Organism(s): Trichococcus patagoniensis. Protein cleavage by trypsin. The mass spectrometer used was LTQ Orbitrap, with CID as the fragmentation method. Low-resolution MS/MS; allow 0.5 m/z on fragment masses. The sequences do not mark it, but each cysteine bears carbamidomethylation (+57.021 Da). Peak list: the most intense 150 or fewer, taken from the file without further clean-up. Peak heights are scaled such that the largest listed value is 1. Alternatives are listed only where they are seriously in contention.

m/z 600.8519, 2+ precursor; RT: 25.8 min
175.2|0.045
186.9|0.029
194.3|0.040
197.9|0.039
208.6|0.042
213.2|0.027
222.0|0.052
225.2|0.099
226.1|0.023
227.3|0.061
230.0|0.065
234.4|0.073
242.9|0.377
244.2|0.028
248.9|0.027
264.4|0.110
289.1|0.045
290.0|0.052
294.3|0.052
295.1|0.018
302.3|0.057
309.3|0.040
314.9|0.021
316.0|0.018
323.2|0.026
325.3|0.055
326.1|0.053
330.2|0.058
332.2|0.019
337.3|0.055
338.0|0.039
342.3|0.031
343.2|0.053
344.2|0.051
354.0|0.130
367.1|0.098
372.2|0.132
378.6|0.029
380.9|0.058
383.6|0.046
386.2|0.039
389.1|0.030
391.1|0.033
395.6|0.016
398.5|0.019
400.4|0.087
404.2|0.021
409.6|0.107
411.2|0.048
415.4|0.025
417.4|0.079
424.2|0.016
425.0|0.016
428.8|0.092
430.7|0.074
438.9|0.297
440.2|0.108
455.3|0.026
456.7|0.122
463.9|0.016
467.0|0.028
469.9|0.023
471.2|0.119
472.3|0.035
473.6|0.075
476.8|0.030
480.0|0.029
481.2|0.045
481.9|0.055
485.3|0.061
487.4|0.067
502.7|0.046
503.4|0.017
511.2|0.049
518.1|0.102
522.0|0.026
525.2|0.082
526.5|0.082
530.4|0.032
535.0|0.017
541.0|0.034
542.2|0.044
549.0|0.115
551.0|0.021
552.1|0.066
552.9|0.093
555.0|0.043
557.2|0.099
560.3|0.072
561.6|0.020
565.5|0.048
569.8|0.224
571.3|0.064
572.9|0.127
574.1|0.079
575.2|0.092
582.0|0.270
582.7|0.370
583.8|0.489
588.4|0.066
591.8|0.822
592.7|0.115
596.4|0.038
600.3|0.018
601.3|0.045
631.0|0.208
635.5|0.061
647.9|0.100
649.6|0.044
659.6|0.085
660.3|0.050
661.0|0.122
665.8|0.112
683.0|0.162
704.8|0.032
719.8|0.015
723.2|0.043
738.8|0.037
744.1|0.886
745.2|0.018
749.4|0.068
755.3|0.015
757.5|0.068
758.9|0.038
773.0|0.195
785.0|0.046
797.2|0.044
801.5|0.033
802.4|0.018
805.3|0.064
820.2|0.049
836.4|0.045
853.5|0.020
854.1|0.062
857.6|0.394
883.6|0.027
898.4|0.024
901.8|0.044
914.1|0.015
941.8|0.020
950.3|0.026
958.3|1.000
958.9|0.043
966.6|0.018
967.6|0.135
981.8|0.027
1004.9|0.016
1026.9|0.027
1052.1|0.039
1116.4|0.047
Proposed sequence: NQTIIINGISK (99%)
Modified residues: none
Monoisotopic mass: 1199.6874 Da
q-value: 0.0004
Protein: Aminotransferase (C8U37_10782, A0A2T5ILL0)
Observed mass: 1199.689 Da
Residues whose order the peaks leave open: N1-Q2, G8-K11
Fragment ions: y5 at 518.1, y6 at 631.0, y7 at 744.1, y8 at 857.6, y9 at 958.3, b2 at 242.9, b6 at 683.0, b7 at 797.2, b4-H2O at 438.9, b5-H2O at 552.1, b5-NH3 at 552.9, b9-NH3 at 950.3, precursor-H2O(2+) at 591.8, y7 13C at 745.2